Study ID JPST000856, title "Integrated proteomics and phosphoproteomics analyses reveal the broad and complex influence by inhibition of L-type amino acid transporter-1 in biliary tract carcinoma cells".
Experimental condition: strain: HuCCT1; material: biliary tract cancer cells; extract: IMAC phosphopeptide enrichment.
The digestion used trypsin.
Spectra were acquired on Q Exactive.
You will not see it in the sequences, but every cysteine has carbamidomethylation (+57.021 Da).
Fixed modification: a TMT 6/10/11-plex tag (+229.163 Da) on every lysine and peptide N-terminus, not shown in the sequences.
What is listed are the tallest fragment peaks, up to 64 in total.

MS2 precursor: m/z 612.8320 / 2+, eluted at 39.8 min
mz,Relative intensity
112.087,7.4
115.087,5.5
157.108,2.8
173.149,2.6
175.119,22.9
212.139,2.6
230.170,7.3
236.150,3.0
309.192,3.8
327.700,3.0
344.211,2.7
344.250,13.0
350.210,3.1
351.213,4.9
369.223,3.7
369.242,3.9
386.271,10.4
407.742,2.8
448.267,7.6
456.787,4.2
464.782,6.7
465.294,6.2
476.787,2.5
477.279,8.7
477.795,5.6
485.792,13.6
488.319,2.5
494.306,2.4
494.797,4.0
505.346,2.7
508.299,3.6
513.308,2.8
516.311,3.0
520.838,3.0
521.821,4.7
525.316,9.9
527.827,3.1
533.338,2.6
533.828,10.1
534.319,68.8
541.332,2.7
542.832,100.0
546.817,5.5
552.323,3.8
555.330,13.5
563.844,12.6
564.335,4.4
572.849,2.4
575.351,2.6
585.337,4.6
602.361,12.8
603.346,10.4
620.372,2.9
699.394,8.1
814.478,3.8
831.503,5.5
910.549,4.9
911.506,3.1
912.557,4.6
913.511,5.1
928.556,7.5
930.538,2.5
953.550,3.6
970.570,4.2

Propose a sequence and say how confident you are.
RFS(ph)PPRR (0.98)

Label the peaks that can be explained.
  175.119 y1
  525.316 y4
  386.271 b1
  533.338 b2
  157.108 y1-H2O
  508.299 y4-NH3
  516.311 b2-NH3
  602.361 b3-H3PO4
  350.210 b4-H3PO4^2+
  476.787 b6-H3PO4^2+
  505.346 a2
  563.844 p-H3PO4^2+
  112.087 immonium R-NH3
  230.170 cleaved tag

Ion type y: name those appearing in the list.
y1 and y4.

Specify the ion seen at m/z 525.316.
Peak m/z 525.316 -> y4: the last 4 residues (PPRR), charge 1+.

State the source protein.
RNA-binding protein with serine-rich domain 1 (RNPS1, Q15287), residues 249 to 255.